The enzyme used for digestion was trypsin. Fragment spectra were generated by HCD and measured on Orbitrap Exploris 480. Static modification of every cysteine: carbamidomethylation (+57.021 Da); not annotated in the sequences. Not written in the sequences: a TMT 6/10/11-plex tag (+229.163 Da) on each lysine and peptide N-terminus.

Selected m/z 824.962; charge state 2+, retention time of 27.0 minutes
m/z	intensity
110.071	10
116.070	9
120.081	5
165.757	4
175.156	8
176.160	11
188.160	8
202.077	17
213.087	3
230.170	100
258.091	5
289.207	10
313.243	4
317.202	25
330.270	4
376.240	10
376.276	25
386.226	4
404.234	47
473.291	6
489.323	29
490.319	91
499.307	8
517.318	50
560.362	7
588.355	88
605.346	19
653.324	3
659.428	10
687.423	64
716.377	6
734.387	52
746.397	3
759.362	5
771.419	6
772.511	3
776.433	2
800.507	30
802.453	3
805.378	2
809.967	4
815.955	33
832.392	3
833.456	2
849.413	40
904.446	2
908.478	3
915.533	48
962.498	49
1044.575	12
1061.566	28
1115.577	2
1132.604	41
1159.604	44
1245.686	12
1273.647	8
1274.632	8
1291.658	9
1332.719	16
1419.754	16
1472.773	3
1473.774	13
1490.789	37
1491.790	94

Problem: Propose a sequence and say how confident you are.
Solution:
- SSIAVIDEDNK (prob. 99%)

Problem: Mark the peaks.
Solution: 376.276 -> y_1+, 490.319 -> y_2+, 605.346 -> y_3+, 734.387 -> y_4+, 849.413 -> y_5+, 962.498 -> y_6+, 1061.566 -> y_7+, 1132.604 -> y_8+, 1245.686 -> y_9+, 1332.719 -> y_10+, 317.202 -> b_1+, 404.234 -> b_2+, 517.318 -> b_3+, 588.355 -> b_4+, 687.423 -> b_5+, 800.507 -> b_6+, 915.533 -> b_7+, 1044.575 -> b_8+, 1159.604 -> b_9+, 1273.647 -> b_10+, 473.291 -> y_2-NH3+, 716.377 -> y_4-H2O+, 832.392 -> y_5-NH3+, 1115.577 -> y_8-NH3+, 386.226 -> b_2-H2O+, 499.307 -> b_3-H2O+, 289.207 -> a_1+, 376.240 -> a_2+, 489.323 -> a_3+, 560.362 -> a_4+, 659.428 -> a_5+, 772.511 -> a_6+, 815.955 -> parent-H2O++, 230.170 -> tag ion

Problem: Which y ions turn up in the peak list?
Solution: y1, y2, y3, y4, y5, y6, y7, y8, y9 and y10.